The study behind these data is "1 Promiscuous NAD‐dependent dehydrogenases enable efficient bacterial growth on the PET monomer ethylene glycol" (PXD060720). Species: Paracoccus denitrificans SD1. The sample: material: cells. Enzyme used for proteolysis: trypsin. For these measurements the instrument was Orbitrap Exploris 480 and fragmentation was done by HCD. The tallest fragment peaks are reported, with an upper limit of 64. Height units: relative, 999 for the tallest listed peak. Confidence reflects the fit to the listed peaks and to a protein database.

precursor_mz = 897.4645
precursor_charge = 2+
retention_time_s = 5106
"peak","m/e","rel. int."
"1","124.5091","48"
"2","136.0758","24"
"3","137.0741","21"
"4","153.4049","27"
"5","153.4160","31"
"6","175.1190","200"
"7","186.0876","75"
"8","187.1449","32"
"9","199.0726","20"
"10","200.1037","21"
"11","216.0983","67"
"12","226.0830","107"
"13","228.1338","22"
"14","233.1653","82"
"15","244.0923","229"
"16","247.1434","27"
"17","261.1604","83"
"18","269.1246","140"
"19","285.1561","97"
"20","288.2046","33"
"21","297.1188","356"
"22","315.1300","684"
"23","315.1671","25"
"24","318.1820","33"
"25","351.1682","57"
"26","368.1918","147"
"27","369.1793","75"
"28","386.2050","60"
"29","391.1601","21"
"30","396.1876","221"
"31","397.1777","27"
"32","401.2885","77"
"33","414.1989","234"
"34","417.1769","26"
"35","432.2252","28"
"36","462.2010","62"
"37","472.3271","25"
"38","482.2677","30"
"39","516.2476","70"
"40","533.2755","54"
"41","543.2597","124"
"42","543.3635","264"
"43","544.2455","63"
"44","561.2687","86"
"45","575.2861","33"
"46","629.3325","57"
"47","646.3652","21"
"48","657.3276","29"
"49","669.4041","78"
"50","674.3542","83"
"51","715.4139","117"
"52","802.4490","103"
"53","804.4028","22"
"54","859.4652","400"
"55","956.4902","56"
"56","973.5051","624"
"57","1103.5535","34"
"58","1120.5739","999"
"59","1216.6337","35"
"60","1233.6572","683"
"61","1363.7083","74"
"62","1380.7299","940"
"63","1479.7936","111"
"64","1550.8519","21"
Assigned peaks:
- 175.1190: y1+
- 288.2046: y2+
- 401.2885: y3+
- 472.3271: y4+
- 543.3635: y5+
- 715.4139: y7+
- 802.4490: y8+
- 859.4652: y9+
- 973.5051: y10+
- 1120.5739: y11+
- 1233.6572: y12+
- 1380.7299: y13+
- 1479.7936: y14+
- 1550.8519: y15+
- 244.0923: b2+
- 315.1300: b3+
- 414.1989: b4+
- 561.2687: b5+
- 674.3542: b6+
- 956.4902: y10-NH3+
- 1103.5535: y11-NH3+
- 1216.6337: y12-NH3+
- 1363.7083: y13-NH3+
- 226.0830: b2-H2O+
- 297.1188: b3-H2O+
- 396.1876: b4-H2O+
- 397.1777: b4-NH3+
- 543.2597: b5-H2O+
- 544.2455: b5-NH3+
- 657.3276: b6-NH3+
- 804.4028: b7-NH3+
- 216.0983: a2+
- 386.2050: a4+
- 533.2755: a5+
- 186.0876: internal-NA
- 233.1653: internal-FL-CO
- 247.1434: internal-VF
- 261.1604: internal-FL
- 285.1561: internal-NAV
- 318.1820: internal-AVF
- 432.2252: internal-NAVF
Match: ENAVFLFNGSGDAALIR
Confidence in the match: 0.99
Formula: C80H124N22O25
Precursor mass error: +2.0 ppm
Organism: Paracoccus denitrificans
Measured neutral mass: 1792.914 Da
Residues the ladder does not order: E1-N2, G11-D12